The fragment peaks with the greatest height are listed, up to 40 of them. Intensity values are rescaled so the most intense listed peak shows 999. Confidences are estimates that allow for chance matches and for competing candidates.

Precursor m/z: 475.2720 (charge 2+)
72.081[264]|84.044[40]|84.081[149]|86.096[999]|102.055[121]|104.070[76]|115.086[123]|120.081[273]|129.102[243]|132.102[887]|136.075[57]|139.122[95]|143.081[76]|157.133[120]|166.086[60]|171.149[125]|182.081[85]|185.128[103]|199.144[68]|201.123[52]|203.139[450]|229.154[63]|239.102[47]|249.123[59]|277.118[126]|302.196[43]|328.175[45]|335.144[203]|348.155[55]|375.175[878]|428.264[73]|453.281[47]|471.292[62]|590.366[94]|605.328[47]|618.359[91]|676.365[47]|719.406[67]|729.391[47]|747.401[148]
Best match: AAKTVFEAL (confidence 99%)
PTMs: none; Bonds covered: 5 of 8; Precursor neutral mass: 948.529 Da; Order not shown by the fragments: K3-V5
Matched peaks: {"imm(V)": 72.081, "imm(E-H2O)": 84.044, "imm(K-NH3)": 84.081, "imm(L/I)": 86.096, "imm(E)": 102.055, "a2": 115.086, "imm(F)": 120.081, "y1": 132.102, "b2": 143.081, "y2-H2O": 185.128, "internal-TV": 201.123, "y2": 203.139, "internal-FE-CO": 249.123, "internal-FE": 277.118, "internal-FEA": 348.155, "b5-H2O": 453.281, "b5": 471.292, "a6": 590.366, "b6": 618.359, "a7": 719.406, "b7-H2O": 729.391, "b7": 747.401}

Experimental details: Species listed for the study: Homo sapiens and Human immunodeficiency virus 1. The study examines how HLA-C*12:02-restricted CD8+ T cells select an HIV-1 Pol escape mutant (PolV472A) and how KIR2DL2+ NK cells recognise cells infected with it. HLA class I immunopeptidomes were profiled from CD4.221-C*12:02 cells infected with wild-type NL4-3 or the PolV472A mutant virus, each sample split into odd and even HPLC fraction pools. Conditions of this sample: strain: CD4.221-C*12:02; material: B lymphoblastoid cells; treatment: HIV-1 NL4-3 infection; genotype: virus wild type; time: 3 days post infection; extract: HLA class I peptides (W6/32 immunoprecipitation); fraction: odd fraction pool. Undigested sample; no protease applied. The experiment used Q Exactive HF as its mass spectrometer.